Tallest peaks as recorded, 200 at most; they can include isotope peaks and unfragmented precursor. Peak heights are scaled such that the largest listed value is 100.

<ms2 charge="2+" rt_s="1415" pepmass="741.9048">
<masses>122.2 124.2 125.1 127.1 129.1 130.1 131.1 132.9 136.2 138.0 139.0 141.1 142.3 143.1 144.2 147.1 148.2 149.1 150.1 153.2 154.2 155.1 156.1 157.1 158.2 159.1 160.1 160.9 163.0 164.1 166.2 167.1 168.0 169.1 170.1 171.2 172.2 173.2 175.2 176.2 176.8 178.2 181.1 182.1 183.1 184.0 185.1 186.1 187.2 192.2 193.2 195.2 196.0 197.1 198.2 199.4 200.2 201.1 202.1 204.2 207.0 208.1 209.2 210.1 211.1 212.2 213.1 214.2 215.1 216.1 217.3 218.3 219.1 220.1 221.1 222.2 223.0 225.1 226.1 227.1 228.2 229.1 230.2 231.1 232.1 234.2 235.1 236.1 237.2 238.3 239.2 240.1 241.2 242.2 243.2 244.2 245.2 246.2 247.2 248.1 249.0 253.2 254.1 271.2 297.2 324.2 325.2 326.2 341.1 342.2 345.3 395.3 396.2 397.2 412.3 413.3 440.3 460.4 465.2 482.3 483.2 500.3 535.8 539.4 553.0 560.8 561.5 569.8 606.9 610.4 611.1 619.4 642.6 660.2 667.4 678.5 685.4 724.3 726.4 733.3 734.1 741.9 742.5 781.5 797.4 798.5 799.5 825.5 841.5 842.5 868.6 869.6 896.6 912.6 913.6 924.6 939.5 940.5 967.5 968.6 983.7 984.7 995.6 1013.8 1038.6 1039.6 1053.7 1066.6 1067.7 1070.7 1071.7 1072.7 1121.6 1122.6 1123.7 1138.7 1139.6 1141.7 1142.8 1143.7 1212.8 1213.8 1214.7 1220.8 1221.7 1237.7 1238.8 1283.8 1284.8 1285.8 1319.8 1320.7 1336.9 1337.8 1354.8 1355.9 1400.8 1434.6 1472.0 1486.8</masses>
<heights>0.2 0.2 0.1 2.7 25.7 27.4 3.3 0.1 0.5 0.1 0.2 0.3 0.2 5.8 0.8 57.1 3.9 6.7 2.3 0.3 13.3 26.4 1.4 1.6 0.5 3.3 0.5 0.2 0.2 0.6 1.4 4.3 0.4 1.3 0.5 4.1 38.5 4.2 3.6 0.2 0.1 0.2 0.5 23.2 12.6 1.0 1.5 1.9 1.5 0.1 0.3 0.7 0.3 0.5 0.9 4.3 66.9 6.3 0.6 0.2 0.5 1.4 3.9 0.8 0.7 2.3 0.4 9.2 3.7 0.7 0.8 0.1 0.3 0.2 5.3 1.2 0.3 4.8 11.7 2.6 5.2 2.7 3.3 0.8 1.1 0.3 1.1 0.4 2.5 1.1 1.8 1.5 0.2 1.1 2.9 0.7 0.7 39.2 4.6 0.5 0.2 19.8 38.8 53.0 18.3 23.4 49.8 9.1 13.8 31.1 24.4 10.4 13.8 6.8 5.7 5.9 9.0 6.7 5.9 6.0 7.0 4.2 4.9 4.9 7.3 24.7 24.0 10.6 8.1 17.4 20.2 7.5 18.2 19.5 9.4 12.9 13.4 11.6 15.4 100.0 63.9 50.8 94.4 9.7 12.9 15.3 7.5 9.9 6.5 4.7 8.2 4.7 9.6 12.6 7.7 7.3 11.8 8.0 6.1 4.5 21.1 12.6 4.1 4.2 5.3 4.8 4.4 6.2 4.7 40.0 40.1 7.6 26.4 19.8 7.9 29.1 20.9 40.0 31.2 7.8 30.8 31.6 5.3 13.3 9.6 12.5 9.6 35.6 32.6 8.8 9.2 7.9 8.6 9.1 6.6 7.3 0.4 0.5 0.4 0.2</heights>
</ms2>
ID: QAAAASAARPQDVVK (secure, 99%)
Modifications: none
Monoisotopic mass: 1481.7950 Da
Precursor mass error: +0.0 ppm
Matched intensity: 58%
Cleavages seen: 13 of 14
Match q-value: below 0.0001
Source protein: Aminopeptidase N (MSMEI_4573, I7FI17)
Taxon: Mycolicibacterium smegmatis
Measured neutral mass: 1481.795 Da
Order taken from the database: P10-Q11
Fragment matches:
precursor-H2O(2+): 733.3
b2: 200.2
y1: 147.1
b3: 271.2
b4-NH3: 325.2
y10: 1070.7
y11: 1141.7
y2: 246.2
b3-NH3: 254.1
a2: 172.2
y13: 1283.8
y13 M+1: 1284.8
y11 M+1: 1142.8
b4: 342.2
y12: 1212.8
b12: 1138.7
y1-NH3: 130.1
b12-NH3: 1121.6
y1-H2O: 129.1
y3: 345.3
b4-H2O: 324.2
b2-H2O: 182.1
y9: 983.7
b12 M+1: 1139.6
b12-NH3 M+1: 1122.6
b3-H2O: 253.2
y13(2+): 642.6
b9: 798.5
b5-NH3: 396.2
y6: 685.4
b13-NH3: 1220.8
y9 M+1: 984.7
y8: 912.6
b13: 1237.7
b5-H2O: 395.3
b9-NH3: 781.5
b13-NH3 M+1: 1221.7
b13 M+1: 1238.8
y6-H2O: 667.4
b14-NH3: 1319.8
y14-NH3: 1337.8
b14 or y14-H2O: 1336.9
y12(2+): 606.9
b14-NH3 M+1: 1320.7
y8 M+1: 913.6
b9 M+1: 799.5
b6-NH3: 483.2
y4: 460.4
y14: 1354.8
y7: 841.5
b6-H2O: 482.3
b5: 413.3
y2-H2O: 228.2
y10-NH3: 1053.7
b6: 500.3
a11: 995.6
a3: 243.2

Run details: This one is from Mycolicibacterium smegmatis. Sample details: material: whole cells; medium: Middlebrook 7H9; time: mid-exponential phase (OD600 0.8); genotype: wild type. Digest: trypsin. Acquisition instrument: Orbitrap Fusion. Fragment masses are of low resolution, good to about 0.5 m/z.